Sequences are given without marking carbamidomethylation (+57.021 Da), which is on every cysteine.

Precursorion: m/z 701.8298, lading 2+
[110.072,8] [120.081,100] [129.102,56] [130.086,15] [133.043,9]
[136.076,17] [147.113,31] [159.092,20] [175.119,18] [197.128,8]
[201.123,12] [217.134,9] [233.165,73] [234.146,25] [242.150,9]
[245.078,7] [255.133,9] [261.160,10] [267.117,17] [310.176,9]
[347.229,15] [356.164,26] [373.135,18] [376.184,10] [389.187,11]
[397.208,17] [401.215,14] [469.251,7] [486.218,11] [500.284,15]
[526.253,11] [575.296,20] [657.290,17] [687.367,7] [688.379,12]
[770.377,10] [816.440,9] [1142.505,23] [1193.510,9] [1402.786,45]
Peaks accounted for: immonium F 120.081 | y1-H2O 129.102 | y1-NH3 130.086 | immonium Y 136.076 | y1 147.113 | a2 233.165 | QI internal 242.150 | DE internal 245.078 | b2 261.160 | y2 310.176 | DEQ internal 373.135 | b3 376.184 | y3 397.208 | IDEQ internal 486.218 | y4 526.253 | y5 657.290 | y6 770.377 | y9 1142.505
Interpretation: FIDEQIMESYK
Estimated confidence: 99%
Other possibilities: none
Mass error: -2.5 ppm | Bond coverage: 8 of 10 | Observed mass: 1401.645 Da

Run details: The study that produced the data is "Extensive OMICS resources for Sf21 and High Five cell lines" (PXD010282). Organisms in this study: Spodoptera frugiperda and Trichoplusia ni. Sample details: strain: Sf21; material: cells; extract: tryptic peptides, high pH reversed-phase prefractionated; method: MaxQuant Andromeda peak list, HCD FTMS. Proteins were digested with trypsin. Multiply charged fragments may be listed at their singly charged m/z, since the data were charge-deconvoluted.